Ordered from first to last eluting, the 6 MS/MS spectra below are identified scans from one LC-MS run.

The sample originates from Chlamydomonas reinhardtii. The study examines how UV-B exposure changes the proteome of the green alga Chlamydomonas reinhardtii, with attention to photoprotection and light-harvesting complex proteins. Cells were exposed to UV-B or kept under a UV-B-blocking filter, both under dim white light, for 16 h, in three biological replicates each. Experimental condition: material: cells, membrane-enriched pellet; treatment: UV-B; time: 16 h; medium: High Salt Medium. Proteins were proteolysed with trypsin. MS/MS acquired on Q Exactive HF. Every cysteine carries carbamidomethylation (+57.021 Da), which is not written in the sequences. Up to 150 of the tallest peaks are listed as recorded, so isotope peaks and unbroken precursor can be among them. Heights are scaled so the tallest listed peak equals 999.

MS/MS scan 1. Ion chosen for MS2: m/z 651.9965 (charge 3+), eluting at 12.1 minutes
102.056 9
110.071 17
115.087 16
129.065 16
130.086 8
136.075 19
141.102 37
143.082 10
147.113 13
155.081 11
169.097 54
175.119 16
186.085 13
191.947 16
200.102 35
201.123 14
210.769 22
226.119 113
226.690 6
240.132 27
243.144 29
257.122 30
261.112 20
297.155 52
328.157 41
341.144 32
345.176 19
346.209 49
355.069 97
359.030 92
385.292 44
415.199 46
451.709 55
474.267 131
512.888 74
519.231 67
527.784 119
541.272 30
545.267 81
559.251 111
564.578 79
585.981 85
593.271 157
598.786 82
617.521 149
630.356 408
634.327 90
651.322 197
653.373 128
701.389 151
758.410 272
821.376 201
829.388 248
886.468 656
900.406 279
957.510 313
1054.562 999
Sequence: AAGAAGSSGGAAAPAGAGAGVGAAGAK
Reliability: fairly high
Formula: C79H132N28O30 | Order not fixed by the main ion series: A4-A12, G16-A17, G20-V21, G22-A23, A24-A26
Ion assignments: 115.087: a2+ | 129.065: int(AG) | 130.086: y1-NH3+ | 141.102: int(AP-CO) | 143.082: b2+ | 147.113: y1+ | 169.097: int(AP) | 200.102: b3+ | 201.123: y2-NH3+ | 226.119: int(PAG) | 240.132: int(AAP) | 257.122: int(GAAG) | 297.155: int(APAG) | 346.209: y4+ | 474.267: y6+ | 527.784: y14++ | 630.356: y8+ | 701.389: y9+ | 758.410: y10+ | 829.388: b12+ | 886.468: y12+ | 900.406: b13+ | 957.510: y13+ | 1054.562: y14+

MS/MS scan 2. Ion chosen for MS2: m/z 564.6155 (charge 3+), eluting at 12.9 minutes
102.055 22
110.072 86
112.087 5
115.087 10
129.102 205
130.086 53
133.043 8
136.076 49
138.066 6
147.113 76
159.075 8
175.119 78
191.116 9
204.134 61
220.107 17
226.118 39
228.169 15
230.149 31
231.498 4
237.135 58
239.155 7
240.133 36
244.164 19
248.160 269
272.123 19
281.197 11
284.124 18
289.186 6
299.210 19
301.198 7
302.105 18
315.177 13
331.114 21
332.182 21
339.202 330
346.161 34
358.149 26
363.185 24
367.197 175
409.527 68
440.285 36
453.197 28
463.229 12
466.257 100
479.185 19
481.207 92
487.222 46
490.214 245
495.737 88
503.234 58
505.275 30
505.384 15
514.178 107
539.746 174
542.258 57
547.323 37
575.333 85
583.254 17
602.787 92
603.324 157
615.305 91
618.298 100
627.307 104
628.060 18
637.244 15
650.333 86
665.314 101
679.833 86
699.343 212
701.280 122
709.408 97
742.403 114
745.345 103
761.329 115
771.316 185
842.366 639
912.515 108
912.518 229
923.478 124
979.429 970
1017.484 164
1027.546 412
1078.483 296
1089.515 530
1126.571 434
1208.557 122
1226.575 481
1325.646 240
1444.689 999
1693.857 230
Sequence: [-17.0265]-QVGVVHATRPGEDDTK
Reliability: fairly high
Formula: C71H114N22O26 | Order not fixed by the main ion series: Q1-V4, A7-R9, P10-D13
Ion assignments: 102.055: imm E | 110.072: imm H | 112.087: imm R-NH3 | 129.102: y1-H2O+ | 130.086: y1-NH3+ | 147.113: y1+ | 230.149: y2-H2O+ | 240.133: a3+ | 248.160: y2+ | 284.124: int(PGE) | 339.202: a4+ | 346.161: y3-NH3+ | 363.185: y3+ | 367.197: b4+ | 514.178: int(PGEDD) | 575.333: a6+ | 603.324: b6+ | 761.329: y7+ | 1089.515: y10+ | 1208.557: y11-H2O+ | 1226.575: y11+ | 1325.646: y12+ | 1444.689: b14+

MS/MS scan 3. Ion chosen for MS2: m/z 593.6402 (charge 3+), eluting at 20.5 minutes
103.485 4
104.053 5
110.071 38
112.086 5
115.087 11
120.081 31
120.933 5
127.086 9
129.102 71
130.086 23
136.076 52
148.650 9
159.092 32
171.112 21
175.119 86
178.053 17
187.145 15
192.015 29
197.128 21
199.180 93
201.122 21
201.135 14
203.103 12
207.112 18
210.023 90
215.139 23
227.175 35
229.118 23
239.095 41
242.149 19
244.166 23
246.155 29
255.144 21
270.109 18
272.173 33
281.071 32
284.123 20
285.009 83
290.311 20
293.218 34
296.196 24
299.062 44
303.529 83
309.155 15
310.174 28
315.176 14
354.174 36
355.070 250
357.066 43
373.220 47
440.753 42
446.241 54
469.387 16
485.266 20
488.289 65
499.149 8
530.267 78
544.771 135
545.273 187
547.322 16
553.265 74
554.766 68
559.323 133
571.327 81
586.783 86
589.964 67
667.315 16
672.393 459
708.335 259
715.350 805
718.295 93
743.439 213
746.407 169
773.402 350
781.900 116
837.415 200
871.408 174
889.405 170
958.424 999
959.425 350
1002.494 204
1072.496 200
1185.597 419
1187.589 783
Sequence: TPQQVSEEHAILAEAR
Reliability: fairly high
Formula: C75H123N23O27 | Order not fixed by the main ion series: T1-E8, A13-E14
Ion assignments: 110.071: imm H | 112.086: imm R-NH3 | 171.112: a2+ | 175.119: y1+ | 246.155: y2+ | 309.155: b3-H2O+ | 440.753: y8++ | 446.241: y4+ | 559.323: y5+ | 672.393: y6+ | 743.439: y7+ | 781.900: y14-H2O++

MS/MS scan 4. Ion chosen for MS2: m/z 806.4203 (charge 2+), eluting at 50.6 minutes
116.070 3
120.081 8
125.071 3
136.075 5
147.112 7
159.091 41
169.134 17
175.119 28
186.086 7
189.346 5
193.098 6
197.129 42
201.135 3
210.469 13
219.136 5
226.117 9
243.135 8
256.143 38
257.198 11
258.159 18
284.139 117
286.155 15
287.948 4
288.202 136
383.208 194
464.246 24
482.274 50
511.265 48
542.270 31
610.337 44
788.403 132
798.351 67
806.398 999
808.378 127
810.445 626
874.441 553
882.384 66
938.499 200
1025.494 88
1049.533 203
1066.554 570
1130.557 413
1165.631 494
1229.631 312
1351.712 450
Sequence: VPWVQQPNIM[+15.9949]DIR
Reliability: high
Formula: C72H114N20O20S | Order not fixed by the main ion series: V1-P2, P7-D11
Ion assignments: 159.091: imm W | 169.134: a2+ | 175.119: y1+ | 197.129: b2+ | 288.202: y2+ | 383.208: b3+ | 482.274: b4+ | 511.265: int(PWVQ) | 542.270: int(WVQQ) | 610.337: b5+ | 810.445: y7-CH4SO+ | 874.441: y7+ | 938.499: y8-CH4SO+ | 1130.557: y9+ | 1165.631: y10-CH4SO+ | 1229.631: y10+ | 1351.712: y11-CH4SO+

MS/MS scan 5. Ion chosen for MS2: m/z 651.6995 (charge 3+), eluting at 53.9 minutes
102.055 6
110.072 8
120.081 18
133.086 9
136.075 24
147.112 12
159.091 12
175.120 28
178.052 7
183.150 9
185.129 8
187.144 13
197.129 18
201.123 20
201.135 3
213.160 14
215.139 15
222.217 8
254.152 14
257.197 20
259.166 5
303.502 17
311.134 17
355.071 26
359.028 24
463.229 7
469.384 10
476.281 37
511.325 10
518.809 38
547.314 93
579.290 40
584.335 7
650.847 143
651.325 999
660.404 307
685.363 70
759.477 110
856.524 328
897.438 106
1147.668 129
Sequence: ATVLHM[+15.9949]VEVTPVLASTLR
Reliability: fairly high
Formula: C86H149N23O26S | Order not fixed by the main ion series: A1-E8, V9-T10, S15-L17
Ion assignments: 102.055: imm E | 110.072: imm H | 175.120: y1+ | 185.129: int(LA) | 187.144: int(TL-CO) | 197.129: int(PV) | 201.123: int(TV) | 213.160: int(VL) | 215.139: int(TL) | 254.152: b3-H2O+ | 476.281: y4+ | 547.314: y5+ | 584.335: y11-H2O++ | 660.404: y6+ | 759.477: y7+ | 856.524: y8+ | 897.438: b8+

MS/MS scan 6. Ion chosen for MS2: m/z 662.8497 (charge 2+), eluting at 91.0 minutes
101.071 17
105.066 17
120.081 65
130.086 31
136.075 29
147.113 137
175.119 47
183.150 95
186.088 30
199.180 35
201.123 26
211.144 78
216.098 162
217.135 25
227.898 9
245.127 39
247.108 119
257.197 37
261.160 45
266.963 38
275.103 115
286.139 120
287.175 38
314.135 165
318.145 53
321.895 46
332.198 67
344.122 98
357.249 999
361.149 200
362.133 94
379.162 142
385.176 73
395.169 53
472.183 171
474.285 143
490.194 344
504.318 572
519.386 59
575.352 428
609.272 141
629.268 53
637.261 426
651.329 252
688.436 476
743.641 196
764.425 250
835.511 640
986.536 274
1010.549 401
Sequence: [-17.0265]-QYSQFIAFPIK
Reliability: high
Formula: C66H93N13O16 | Order not fixed by the main ion series: Q1-Y2, P9-I10
Ion assignments: 101.071: imm Q | 120.081: imm F | 130.086: y1-NH3+ | 136.075: imm Y | 147.113: y1+ | 183.150: int(PI-CO) | 211.144: int(PI) | 216.098: int(SQ) | 217.135: int(FP-CO) | 245.127: int(FP) | 247.108: a2+ | 261.160: int(FI) | 275.103: b2+ | 332.198: int(FIA) | 344.122: b3-H2O+ | 357.249: y3+ | 361.149: int(YSQ-H2O) | 362.133: b3+ | 379.162: int(YSQ) | 472.183: b4-H2O+ | 490.194: b4+ | 504.318: y4+ | 575.352: y5+ | 637.261: b5+ | 688.436: y6+ | 835.511: y7+